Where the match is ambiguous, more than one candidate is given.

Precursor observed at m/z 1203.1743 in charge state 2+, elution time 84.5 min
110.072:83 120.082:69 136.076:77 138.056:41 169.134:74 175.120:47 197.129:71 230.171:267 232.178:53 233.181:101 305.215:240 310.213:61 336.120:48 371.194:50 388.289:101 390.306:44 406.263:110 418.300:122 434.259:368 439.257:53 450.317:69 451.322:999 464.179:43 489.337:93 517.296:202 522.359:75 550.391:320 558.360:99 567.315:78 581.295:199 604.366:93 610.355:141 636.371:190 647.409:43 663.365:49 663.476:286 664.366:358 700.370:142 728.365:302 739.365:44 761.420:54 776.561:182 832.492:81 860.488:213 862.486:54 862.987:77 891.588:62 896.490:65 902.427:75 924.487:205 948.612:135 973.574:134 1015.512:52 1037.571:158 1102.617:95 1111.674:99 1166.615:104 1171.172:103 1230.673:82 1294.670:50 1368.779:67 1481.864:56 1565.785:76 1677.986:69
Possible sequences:
* (+304.21)-EM(+15.99)FPVIEQYGDILVK(+304.21): 99%
Modified residues: a TMTpro tag on the N-terminus, oxidation on M2 and a TMTpro tag on K15
Chemical formula: C99[13C]14H179N19[15N]4O31S
Precursor mass error: +5.5 ppm
Explained intensity: 75%
Backbone bonds with an ion: 13 of 14
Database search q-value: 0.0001
Observed mass: 2404.334 Da
Peak assignments:
120.082 F immonium
136.076 Y immonium
169.134 internal-PV-CO
197.129 internal-PV
305.215 tag ion
310.213 internal-PVI
336.120 internal-YGD
371.194 internal-IEQ
406.263 a1+
434.259 b1+
439.257 internal-PVIE
451.322 y1+
464.179 internal-QYGD
517.296 b2-CH4SO+
550.391 y2+
567.315 internal-PVIEQ
581.295 b2+
663.476 y3+
664.366 b3-CH4SO+
700.370 a3+
728.365 b3+
761.420 b4-CH4SO+
776.561 y4+
860.488 b5-CH4SO+
891.588 y5+
896.490 a5+
924.487 b5+
948.612 y6+
973.574 b6-CH4SO+
1037.571 b6+
1102.617 b7-CH4SO+
1111.674 y7+
1166.615 b7+
1171.172 parent-CH4SO++
1230.673 b8-CH4SO+
1294.670 b8+
1368.779 y9+
1481.864 y10+
1565.785 b11-CH4SO+
1677.986 y12+

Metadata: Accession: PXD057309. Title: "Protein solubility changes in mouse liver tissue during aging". This sample is of Mus musculus origin. Liver fractions run on short gels, in-gel trypsin digestion, TMT 18-plex labelling, pooled, basic pH reverse-phase offline fractionation, nano C18 acidic LC-MS/MS (90 min) in data-dependent HCD mode. Conditions of this sample: run type: fraction series; material: liver; fraction: 48. Proteins were subjected to digestion with trypsin. Instrument: Orbitrap Exploris 480 (fragmentation by HCD).